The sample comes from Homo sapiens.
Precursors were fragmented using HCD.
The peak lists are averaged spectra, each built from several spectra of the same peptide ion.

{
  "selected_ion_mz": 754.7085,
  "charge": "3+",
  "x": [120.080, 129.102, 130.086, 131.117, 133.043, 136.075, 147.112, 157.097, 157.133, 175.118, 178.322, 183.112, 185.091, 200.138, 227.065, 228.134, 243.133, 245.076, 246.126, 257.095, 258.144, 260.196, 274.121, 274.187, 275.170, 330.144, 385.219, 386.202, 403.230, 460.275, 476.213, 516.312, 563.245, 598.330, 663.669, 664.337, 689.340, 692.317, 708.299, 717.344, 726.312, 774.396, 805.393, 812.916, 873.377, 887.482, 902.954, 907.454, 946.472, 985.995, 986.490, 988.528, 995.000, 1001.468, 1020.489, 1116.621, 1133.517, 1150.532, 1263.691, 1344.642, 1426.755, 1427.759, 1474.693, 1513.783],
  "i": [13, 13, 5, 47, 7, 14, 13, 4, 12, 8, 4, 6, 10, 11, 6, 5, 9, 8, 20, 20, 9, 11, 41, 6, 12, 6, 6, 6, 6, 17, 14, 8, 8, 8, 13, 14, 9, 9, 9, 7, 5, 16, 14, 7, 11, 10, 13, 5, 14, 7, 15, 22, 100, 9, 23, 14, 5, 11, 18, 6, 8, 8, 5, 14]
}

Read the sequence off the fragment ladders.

The precursor ion at m/z 754.7085 carries charge 3+, so its neutral mass is 2261.104 Da.

From a start of water plus a proton (19.018), the y ions read from the C-terminal end:
y1 147.112: +128.094 = K
y2 275.170: +128.058 = Q
y3 403.230: +128.060 = Q
y4 516.312: +113.082 = L/I
y6 774.396: +258.084 = tentatively E + E
y7 887.482: +113.086 = L/I
y8 988.528: +101.046 = T
y9 1116.621: +128.093 = K
y10 1263.691: +147.070 = F
y11 1426.755: +163.064 = Y
y12 1513.783: +87.028 = S
Delta mass, final y ion to intact peptide (MH+): 748.33 = a gap (residues unknown)

Combined: [gap 748.33]SYFKTL[gap 258.084]LQQK. These steps give only the mass of each gap. Mass does not tell L from I, so L stands for either.

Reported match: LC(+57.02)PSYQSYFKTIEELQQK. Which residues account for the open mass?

- LC(+57.02)PSYQ: calculated 748.321, observed 748.33
- EE: calculated 258.085, observed 258.084
Its calculated mass is 2261.104 Da, and the precursor gives 2261.104.

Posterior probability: 0.99
Interpreted peaks: immonium F 120.08, y1-H2O 129.10, y1-NH3 130.09, immonium C(cam) 133.04, immonium Y 136.08, y1 147.11, internal PS-CO 157.10, internal PS 185.09, internal IE 243.13, a2 246.13, y2-NH3 258.14, b2 274.12, y2 275.17, y3-H2O 385.22, y3-NH3 386.20, y3 403.23, internal PSYQ 476.21, y4 516.31, internal PSYQS 563.25, y16+++ 663.67, internal PSYQSY 726.31, y6 774.40, y13-NH3++ 812.92, y7 887.48, y14++ 902.95, y15++ 946.47, y16-NH3++ 986.49, y8 988.53, y16++ 995.00, y9 1116.62, y10 1263.69, y11 1426.76, y11 isotope 1427.76, y12 1513.78